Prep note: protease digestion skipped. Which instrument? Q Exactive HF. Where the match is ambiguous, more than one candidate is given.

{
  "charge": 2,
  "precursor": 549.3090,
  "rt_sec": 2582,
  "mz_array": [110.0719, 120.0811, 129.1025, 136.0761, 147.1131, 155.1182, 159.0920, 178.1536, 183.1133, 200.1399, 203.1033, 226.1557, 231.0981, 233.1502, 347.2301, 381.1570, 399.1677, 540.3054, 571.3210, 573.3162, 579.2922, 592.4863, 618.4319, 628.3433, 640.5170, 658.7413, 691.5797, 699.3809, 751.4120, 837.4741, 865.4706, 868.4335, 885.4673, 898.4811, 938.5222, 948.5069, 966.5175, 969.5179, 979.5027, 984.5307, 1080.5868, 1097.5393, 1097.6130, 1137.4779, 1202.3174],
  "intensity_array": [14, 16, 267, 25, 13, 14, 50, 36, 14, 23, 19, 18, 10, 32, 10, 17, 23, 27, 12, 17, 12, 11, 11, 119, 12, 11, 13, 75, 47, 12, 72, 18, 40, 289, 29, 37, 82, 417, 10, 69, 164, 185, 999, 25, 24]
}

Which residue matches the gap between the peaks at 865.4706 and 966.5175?
The difference is 101.0469, which corresponds to threonine (T), residue mass 101.0477.

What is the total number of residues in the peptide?
It contains 9 residues.

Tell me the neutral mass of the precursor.
The value is 1096.603 Da, the product of (m/z − 1.00728) and 2.

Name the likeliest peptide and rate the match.
KAFNRFTTL
Chance of being right: 0.99

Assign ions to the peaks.
- 120.08: F immonium
- 183.11: b2-NH3
- 200.14: b2
- 233.15: y2
- 540.31: parent-H2O 2+
- 751.41: y6
- 837.47: a7
- 865.47: b7
- 898.48: y7
- 938.52: a8
- 948.51: b8-H2O
- 966.52: b8
- 969.52: y8
- 1097.61: parent

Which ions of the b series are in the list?
b2, b7 and b8.

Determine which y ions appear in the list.
y2, y6, y7 and y8.